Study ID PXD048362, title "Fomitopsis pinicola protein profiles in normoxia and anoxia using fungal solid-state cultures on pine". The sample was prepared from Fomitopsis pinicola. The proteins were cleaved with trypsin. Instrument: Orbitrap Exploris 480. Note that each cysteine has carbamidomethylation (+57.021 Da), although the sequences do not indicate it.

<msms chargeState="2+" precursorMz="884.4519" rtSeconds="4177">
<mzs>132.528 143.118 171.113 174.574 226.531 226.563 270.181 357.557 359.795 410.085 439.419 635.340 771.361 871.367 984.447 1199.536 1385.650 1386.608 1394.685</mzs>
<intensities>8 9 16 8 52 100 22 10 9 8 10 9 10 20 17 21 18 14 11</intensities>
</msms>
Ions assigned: 871.367 y7, 984.447 y8 +I, 1199.536 y10 +SQ, 1385.650 y12 +SV, 171.113 b2 +GI, 270.181 b3 +V, 143.118 a2
Proposed sequence: GIVLSVSQICSYDQAK, highly likely, 90%
Elemental formula: C76H126N20O26S; Calculated mass: 1766.8873 Da; Error: +1.1 ppm; Bond coverage: 6 of 15; Neutral mass: 1766.889 Da